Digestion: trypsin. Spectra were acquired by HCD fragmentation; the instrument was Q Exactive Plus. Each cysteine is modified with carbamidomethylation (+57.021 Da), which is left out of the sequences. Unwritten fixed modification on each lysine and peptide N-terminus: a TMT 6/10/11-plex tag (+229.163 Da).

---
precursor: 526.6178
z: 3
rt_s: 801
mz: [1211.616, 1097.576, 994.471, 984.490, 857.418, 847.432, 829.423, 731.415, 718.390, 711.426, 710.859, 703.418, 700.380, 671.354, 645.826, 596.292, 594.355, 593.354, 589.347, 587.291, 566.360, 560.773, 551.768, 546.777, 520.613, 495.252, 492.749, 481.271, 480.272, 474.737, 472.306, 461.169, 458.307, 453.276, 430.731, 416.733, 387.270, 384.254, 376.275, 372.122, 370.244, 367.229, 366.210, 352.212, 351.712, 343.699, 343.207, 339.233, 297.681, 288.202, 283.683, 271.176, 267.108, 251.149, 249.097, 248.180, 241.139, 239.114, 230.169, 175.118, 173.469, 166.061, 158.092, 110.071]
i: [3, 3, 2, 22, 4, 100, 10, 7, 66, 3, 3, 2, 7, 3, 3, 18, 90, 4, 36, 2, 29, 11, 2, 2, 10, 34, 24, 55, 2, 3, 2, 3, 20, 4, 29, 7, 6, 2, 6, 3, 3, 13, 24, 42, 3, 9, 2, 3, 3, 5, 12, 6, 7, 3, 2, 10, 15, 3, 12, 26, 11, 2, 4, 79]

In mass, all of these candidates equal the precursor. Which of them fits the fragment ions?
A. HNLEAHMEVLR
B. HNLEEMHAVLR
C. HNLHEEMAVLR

Answer: C (HNLHEEMAVLR).

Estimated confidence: 99%
Peak annotations: 847.432 -> y7; 594.355 -> b3; 110.071 -> immonium H; 718.390 -> y6; 481.271 -> b2; 589.347 -> y5; 495.252 -> b6++; 430.731 -> b5++; 566.360 -> a3; 175.118 -> y1; 492.749 -> y8++; 366.210 -> b4++; 984.490 -> y8; 458.307 -> y4; 596.292 -> b8++; 241.139 -> b2++; 367.229 -> b1; 230.169 -> whole tag; 560.773 -> b7++; 829.423 -> y7-H2O; 520.613 -> precursor-H2O+++; 267.108 -> int(HE); 700.380 -> y6-H2O; 731.415 -> b4; 387.270 -> y3; 271.176 -> y2-NH3; 288.202 -> y2; 158.092 -> y1-NH3; 453.276 -> a2; 1211.616 -> y10; 297.681 -> b3++; 1097.576 -> y9; 339.233 -> a1; 239.114 -> int(HE-CO); 645.826 -> b9++; 370.244 -> y3-NH3; 251.149 -> int(LH); 461.169 -> int(EEMA); 703.418 -> a4; 587.291 -> b8-H2O++; 551.768 -> b7-H2O++; 249.097 -> int(HE-H2O)